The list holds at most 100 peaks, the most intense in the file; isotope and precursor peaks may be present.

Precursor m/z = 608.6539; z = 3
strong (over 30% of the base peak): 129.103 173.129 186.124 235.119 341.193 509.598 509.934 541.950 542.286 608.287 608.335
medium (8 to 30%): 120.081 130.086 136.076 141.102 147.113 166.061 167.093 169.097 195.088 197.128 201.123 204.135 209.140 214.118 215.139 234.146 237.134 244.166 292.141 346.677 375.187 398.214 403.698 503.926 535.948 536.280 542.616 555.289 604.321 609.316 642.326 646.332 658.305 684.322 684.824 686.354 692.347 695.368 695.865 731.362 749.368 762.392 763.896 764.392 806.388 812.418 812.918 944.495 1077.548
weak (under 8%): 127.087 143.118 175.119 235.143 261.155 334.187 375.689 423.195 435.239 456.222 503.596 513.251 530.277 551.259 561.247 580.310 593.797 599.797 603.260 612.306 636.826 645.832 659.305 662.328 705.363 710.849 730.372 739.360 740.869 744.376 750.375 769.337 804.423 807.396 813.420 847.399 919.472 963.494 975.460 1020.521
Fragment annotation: y1+ +K = 147.113, y2+ +G = 204.135, y3+ +H = 341.193, y4+ +D = 456.222, y5+ +V = 555.289, y6+ +H[Carbamidomethyl] = 749.368, y6++ = 375.187, y7+ +G = 806.388, y7++ = 403.698, y8+ +I = 919.472, y9+ +T = 1020.521, y10+ +G = 1077.548, y12++ +NV = 645.832, y13++ +V = 695.368, y14++ +H = 763.896, y14+++ = 509.598, y15++ +P = 812.418, y15+++ = 541.950, b2+ +SL = 201.123, b4+ +PH = 435.239, b8+ = 804.423, y1-H2O+ = 129.103, y1-NH3+ = 130.086, y2-H2O+ = 186.124, y6-H2O+ = 731.362, y10-H2O++ = 530.277, y12-H2O++ = 636.826, y13-H2O++ = 686.354, a2+ = 173.129, int(PHV) = 334.187, int(PHVNVG) = 604.321, y6++ iso1 = 375.689, y14+++ iso1 = 509.934, y15+++ iso1 = 542.286, y15+++ iso2 = 542.616, y13++ iso1 = 695.865, y6+ iso1 = 750.375, y14++ iso1 = 764.392, y7+ iso1 = 807.396, y15++ iso1 = 812.918, y15++ iso2 = 813.420
Assignment: SLPHVNVGTIGH[Carbamidomethyl]VDHGK [50%] or SLPHVNVGTIGHVDH[Carbamidomethyl]GK [10%] or other [40%]
Too few site-determining ions to place the modification firmly.

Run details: Protease for the digest: trypsin. Instrument: Q Exactive Plus (fragmentation by HCD).